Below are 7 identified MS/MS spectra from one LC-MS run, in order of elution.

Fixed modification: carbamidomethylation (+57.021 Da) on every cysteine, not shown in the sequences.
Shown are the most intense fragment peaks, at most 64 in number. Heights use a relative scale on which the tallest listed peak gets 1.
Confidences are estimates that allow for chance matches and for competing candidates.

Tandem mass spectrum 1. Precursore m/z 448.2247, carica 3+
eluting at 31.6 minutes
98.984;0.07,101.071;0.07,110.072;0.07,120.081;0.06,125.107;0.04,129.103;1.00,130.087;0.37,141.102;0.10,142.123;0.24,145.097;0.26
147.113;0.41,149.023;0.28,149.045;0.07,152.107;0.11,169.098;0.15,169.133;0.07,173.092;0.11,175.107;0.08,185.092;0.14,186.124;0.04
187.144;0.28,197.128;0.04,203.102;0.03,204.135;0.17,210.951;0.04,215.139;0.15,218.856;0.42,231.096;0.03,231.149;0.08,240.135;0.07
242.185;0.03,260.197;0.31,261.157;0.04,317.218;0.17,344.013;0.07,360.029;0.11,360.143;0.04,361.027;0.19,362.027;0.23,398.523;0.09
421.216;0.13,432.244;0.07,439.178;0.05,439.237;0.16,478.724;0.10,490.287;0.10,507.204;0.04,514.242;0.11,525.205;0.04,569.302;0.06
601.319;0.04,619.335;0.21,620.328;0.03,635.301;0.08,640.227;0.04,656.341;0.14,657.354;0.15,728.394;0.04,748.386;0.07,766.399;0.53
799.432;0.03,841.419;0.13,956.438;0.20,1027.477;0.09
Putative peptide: LTTADGQSHDLGK [99%]
Chemical formula: C55H91N17O22
Bonds covered: 10 of 12
Residues the ladder does not order: L1-T2, G6-Q7
Peak annotations:
101.071  immonium Q
110.072  immonium H
129.103  y1-H2O
130.087  y1-NH3
147.113  y1
186.124  y2-H2O
187.144  a2
197.128  b2-H2O
204.135  y2
215.139  b2
317.218  y3
421.216  y8²⁺
432.244  y4
478.724  y9²⁺
514.242  y10²⁺
569.302  y5
656.341  y6
766.399  y7-H2O
841.419  y8
956.438  y9
1027.477  y10

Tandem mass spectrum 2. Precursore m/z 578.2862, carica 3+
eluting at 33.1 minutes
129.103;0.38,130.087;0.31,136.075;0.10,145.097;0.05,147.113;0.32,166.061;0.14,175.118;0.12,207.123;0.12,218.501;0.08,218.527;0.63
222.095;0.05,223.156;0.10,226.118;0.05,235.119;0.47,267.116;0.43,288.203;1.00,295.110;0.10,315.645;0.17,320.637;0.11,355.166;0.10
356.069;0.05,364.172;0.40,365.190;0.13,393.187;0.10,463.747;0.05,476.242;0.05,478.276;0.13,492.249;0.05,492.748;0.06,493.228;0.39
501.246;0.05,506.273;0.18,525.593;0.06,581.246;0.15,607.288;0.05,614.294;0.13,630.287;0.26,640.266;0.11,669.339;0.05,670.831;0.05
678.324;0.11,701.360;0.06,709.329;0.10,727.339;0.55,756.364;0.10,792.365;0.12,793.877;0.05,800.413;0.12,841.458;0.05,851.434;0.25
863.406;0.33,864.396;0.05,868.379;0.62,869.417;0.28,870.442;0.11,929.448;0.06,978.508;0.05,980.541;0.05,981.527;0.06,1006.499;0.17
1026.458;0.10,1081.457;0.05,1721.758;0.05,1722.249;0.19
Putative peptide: TGPHIYSIHPHGSSDK [99%]
Chemical formula: C76H113N23O24
Bonds covered: 10 of 15
Residues the ladder does not order: T1-G2, P3-H4, G12-D15
Peak annotations:
129.103  y1-H2O
130.087  y1-NH3
136.075  immonium Y
147.113  y1
315.645  y6²⁺
355.166  y7-H2O²⁺
364.172  y7²⁺
365.190  a4
393.187  b4
478.276  a5
493.228  y5
501.246  HIYS internal
506.273  b5
525.593  y14³⁺
614.294  y11²⁺
630.287  y6
669.339  b6
670.831  y12²⁺
709.329  y7-H2O
727.339  y7
756.364  b7
793.877  b15²⁺
851.434  b8-H2O
864.396  y8
1006.499  b9

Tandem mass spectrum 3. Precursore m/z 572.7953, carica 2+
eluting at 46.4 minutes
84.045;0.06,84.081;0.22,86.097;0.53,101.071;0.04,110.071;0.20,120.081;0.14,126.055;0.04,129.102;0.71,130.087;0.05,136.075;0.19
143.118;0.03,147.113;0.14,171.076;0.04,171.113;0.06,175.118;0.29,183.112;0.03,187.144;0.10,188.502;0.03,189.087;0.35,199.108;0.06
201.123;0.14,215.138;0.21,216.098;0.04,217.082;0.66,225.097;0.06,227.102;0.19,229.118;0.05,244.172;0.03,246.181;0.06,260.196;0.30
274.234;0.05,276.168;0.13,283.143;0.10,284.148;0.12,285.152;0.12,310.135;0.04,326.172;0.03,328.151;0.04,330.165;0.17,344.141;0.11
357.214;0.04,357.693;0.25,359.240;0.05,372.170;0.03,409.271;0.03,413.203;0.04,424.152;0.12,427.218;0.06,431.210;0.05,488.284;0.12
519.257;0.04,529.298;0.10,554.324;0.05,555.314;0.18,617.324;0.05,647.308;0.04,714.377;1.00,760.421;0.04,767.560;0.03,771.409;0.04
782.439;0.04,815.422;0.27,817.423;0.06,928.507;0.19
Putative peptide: SELTPEELAR [99%]
Chemical formula: C48H81N13O19
Bonds covered: 7 of 9
Residues the ladder does not order: S1-E2, L8-A9
Peak annotations:
84.045  immonium E-H2O
86.097  immonium L/I
171.113  TP-CO internal
175.118  y1
187.144  LT-CO internal
189.087  a2
199.108  TP internal
215.138  LT internal
217.082  b2
227.102  PE internal
328.151  TPE internal
330.165  b3
357.693  y6²⁺
359.240  y3
413.203  b4-H2O
431.210  b4
488.284  y4
617.324  y5
714.377  y6
815.422  y7
928.507  y8

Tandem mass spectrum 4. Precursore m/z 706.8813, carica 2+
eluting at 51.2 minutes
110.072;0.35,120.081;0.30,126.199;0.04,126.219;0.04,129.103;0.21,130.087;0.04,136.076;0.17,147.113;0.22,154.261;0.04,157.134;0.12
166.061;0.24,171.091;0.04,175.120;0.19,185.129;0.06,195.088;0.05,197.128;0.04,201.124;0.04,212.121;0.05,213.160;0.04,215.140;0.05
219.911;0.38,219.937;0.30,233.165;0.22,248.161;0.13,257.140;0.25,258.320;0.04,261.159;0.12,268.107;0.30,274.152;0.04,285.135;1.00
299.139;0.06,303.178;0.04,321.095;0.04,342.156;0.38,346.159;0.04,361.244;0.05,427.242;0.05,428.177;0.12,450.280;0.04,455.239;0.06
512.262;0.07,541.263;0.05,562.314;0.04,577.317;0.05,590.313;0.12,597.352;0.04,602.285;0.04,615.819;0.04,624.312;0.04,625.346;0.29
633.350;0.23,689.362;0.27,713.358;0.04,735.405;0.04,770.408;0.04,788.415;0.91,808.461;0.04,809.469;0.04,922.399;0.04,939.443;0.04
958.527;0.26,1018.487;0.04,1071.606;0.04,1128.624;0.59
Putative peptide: FHGLGIPNSELTK [99%]
Chemical formula: C64H101N17O19
Bonds covered: 10 of 12
Residues the ladder does not order: P7-N8, S9-E10
Peak annotations:
110.072  immonium H
120.081  immonium F
129.103  y1-H2O
130.087  y1-NH3
147.113  y1
195.088  HG internal
197.128  LT-H2O internal
215.140  LT internal
248.161  y2
257.140  a2
285.135  b2
342.156  b3
361.244  y3
428.177  PNSE internal
455.239  b4
512.262  b5
541.263  PNSEL internal
577.317  y5
597.352  a6
625.346  b6
633.350  y12²⁺
770.408  y7-H2O
788.415  y7
958.527  y9
1071.606  y10
1128.624  y11

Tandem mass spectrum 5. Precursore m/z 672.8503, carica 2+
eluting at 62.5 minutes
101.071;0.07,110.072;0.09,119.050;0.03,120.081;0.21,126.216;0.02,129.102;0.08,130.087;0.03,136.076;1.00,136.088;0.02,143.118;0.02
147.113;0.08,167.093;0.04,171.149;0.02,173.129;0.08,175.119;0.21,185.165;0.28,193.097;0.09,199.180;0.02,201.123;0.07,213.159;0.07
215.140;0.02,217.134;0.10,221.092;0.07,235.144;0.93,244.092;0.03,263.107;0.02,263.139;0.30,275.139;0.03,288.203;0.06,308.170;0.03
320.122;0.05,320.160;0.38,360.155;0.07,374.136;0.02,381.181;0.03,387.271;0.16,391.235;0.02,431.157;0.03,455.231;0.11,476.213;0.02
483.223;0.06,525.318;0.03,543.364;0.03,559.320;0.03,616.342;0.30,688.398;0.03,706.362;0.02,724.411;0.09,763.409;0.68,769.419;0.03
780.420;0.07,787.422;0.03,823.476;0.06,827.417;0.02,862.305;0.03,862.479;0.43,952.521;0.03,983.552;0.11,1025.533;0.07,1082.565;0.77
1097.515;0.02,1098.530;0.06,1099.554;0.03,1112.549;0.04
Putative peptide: YVGYVFGGDVLR [99%]
Chemical formula: C64H93N15O17
Bonds covered: 9 of 11
Residues the ladder does not order: Y1-V2, G8-D9
Peak annotations:
120.081  immonium F
136.076  immonium Y
175.119  y1
185.165  VL-CO internal
193.097  GY-CO internal
213.159  VL internal
221.092  GY internal
235.144  a2
263.139  b2
288.203  y2
320.160  b3
387.271  y3
455.231  a4
483.223  b4
559.320  y5
616.342  y6
763.409  y7
862.479  y8
1025.533  y9
1082.565  y10

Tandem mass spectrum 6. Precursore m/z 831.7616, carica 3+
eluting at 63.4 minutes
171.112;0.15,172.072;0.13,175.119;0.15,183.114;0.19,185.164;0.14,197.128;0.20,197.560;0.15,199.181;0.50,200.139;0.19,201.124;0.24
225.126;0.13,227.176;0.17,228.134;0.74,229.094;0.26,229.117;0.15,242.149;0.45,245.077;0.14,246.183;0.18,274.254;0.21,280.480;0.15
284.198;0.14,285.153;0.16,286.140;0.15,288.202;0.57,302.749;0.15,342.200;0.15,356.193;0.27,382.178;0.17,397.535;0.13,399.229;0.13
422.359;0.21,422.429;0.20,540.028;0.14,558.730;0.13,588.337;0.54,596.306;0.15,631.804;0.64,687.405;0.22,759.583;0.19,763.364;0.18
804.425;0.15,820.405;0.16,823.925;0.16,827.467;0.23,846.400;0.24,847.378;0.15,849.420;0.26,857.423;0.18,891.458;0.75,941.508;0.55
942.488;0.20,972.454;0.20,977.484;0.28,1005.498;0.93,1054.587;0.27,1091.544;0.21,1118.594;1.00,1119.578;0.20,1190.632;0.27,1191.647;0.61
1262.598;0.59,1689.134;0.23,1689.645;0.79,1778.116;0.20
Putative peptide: KYEDNLTLNNGLLNGM(ox)VNDIVK [90%]
Chemical formula: C107H177N29O37S
Bonds covered: 10 of 21
Residues the ladder does not order: K1-L6, T7-L8, N10-G11, G15-M16, N18-I20, V21-K22
Peak annotations:
246.183  y2
284.198  GLL internal
382.178  b6²⁺
588.337  y5
631.804  b11²⁺
687.405  y6
763.364  b6
827.467  y8-CH4SO
846.400  b7-H2O
847.378  b7-NH3
891.458  y8
941.508  y9-CH4SO
977.484  b8
1005.498  y9
1054.587  y10-CH4SO
1091.544  b9
1118.594  y10
1262.598  b11

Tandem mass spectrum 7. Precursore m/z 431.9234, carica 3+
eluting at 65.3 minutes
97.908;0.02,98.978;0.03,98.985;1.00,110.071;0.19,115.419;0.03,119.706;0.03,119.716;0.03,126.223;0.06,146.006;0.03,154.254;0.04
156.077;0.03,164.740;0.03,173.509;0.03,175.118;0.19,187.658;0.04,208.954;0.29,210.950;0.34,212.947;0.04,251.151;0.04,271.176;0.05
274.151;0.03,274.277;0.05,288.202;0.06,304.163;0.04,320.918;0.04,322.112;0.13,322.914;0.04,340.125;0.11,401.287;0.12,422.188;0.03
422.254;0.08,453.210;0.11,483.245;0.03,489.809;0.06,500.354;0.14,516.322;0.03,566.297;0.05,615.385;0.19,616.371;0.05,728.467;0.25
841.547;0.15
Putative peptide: LSDHLIDVLLR [99%]
Chemical formula: C58H100N16O17
Bonds covered: 8 of 10
Residues the ladder does not order: L1-D3
Peak annotations:
110.071  immonium H
175.118  y1
271.176  y2-NH3
288.202  y2
322.112  SDH-H2O internal
340.125  SDH internal
401.287  y3
453.210  b4
489.809  y8²⁺
500.354  y4
566.297  b5
615.385  y5
728.467  y6
841.547  y7

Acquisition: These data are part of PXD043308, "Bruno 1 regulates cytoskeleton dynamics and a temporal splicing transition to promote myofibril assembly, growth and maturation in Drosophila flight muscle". Species: Drosophila melanogaster. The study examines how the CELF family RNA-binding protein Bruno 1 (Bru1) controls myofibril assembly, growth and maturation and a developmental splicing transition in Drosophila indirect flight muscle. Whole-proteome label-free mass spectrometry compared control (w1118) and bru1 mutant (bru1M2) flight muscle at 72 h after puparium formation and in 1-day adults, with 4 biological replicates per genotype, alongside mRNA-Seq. Experimental condition: material: flight muscle. Digest: trypsin. Mass spectrometer Q Exactive HF, fragmentation HCD.